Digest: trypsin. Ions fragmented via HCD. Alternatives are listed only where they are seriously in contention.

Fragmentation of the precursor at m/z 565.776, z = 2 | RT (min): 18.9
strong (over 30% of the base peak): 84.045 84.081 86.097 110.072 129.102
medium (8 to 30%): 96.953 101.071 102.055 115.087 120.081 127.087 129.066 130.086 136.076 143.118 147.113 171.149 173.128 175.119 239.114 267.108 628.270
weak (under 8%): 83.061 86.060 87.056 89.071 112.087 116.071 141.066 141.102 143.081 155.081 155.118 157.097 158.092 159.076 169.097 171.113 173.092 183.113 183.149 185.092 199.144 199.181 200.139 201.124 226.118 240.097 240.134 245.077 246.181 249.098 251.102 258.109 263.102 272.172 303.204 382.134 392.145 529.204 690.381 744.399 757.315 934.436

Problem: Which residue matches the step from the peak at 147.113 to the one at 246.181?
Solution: Gap 99.068: valine (V), residue mass 99.068.

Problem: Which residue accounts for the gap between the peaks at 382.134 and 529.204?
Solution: Gap of 147.070 observed, consistent with residue mass 147.068 for phenylalanine (F).

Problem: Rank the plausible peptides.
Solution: HEDFVEQVK
Confidence: high, 99%

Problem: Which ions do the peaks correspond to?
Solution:
imm. E-H2O	84.045
imm. K-NH3	84.081
imm. Q	101.071
imm. E	102.055
imm. H	110.072
imm. F	120.081
y1-H2O	129.102
y1-NH3	130.086
y1	147.113
a2	239.114
y2	246.181
b2-H2O	249.098
b2	267.108
b3	382.134
internal EDF	392.145
b4	529.204
b5	628.270
b6	757.315

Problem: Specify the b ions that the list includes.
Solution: b2, b3, b4, b5 and b6.

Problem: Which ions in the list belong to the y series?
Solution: y1 and y2.

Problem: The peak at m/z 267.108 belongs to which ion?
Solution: m/z 267.108 is identified as b2, representing the first 2 residues (HE), charge 1+.